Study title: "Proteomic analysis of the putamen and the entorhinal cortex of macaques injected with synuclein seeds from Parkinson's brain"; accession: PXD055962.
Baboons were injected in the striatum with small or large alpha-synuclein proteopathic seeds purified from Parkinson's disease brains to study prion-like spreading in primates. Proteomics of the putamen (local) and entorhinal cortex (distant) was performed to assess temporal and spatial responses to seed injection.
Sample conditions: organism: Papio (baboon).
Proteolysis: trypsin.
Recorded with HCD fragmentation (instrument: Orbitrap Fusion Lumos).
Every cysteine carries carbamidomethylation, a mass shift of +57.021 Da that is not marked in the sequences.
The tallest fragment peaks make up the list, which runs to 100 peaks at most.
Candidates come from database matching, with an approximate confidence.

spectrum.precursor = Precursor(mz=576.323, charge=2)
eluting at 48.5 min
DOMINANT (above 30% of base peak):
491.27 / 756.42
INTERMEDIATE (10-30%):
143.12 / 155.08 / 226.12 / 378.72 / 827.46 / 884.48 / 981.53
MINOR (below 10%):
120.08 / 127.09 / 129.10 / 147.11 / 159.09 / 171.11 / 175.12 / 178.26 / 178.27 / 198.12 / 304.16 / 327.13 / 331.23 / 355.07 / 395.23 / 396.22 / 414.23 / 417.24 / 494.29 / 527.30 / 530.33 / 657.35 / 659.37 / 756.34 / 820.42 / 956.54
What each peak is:
mz,ion
175.12,y1
304.16,y2
417.24,y3
530.33,y4
659.37,y5
756.42,y6
378.72,y6++
827.46,y7
414.23,y7++
884.48,y8
981.53,y9
491.27,y9++
171.11,b2
396.22,b5
143.12,a2
127.09,PG-CO internal
155.08,PG internal
226.12,PGA internal
ID: AVPGAPELLER
Probability correct: 99%
Chemical formula: C51H86N14O16 | Calculated mass: 1150.6346 Da | From protein: Chronophin (PDXP, A0A096NJX4) | Position in protein: 82-92 | Residues whose order the peaks leave open: A1-V2